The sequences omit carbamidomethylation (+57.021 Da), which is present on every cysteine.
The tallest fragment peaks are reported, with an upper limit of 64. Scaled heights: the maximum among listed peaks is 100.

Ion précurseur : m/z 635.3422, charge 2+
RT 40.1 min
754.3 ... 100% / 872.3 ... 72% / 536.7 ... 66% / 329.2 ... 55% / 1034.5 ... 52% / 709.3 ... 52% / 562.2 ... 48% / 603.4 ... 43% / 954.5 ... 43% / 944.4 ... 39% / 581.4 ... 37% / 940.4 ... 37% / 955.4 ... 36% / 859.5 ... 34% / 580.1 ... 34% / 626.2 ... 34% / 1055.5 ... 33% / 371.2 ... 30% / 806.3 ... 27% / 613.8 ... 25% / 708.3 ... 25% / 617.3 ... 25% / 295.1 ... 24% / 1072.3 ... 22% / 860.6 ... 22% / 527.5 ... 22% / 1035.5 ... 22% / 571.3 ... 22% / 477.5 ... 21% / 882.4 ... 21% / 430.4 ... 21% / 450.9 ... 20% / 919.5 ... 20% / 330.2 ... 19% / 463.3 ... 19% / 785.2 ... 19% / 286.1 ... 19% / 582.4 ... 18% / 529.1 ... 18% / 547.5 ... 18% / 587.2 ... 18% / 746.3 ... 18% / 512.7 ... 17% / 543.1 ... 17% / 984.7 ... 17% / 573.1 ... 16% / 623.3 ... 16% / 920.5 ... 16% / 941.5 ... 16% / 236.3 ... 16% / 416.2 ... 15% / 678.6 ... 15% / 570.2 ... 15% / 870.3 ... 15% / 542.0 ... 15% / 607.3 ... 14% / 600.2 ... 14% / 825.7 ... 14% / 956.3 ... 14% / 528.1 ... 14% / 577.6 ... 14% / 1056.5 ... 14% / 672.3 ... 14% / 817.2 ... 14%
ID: TK(+6.02)DIEDVFYK(+6.02)
Match probability: 0.99
Alternatives: none close
Molecular formula: C46[13C]12H88N12O19 | Error: +0.6 ppm | Source protein: Serine/arginine-rich splicing factor 1 (Srsf1, Q6PDM2) | Precursor neutral mass: 1268.670 Da
What each peak is:
| m/z | ion |
|---|---|
| 1034.5 | y8 |
| 562.2 | y4 |
| 954.5 | b8 |
| 626.2 | parent-18^2 |
| 806.3 | y6 |
| 708.3 | b6 |
| 1035.5 | y8 iso1 |
| 919.5 | y7 |
| 463.3 | y3 |
| 236.3 | b2 |

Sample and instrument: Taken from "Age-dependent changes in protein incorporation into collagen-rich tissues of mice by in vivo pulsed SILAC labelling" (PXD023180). Sampled organism(s): Mus musculus. Experimental condition: treatment: pulsed SILAC heavy lysine diet. The digesting enzyme was trypsin. MS/MS fragmentation: CID. Fragment masses are of low resolution, good to about 0.5 m/z.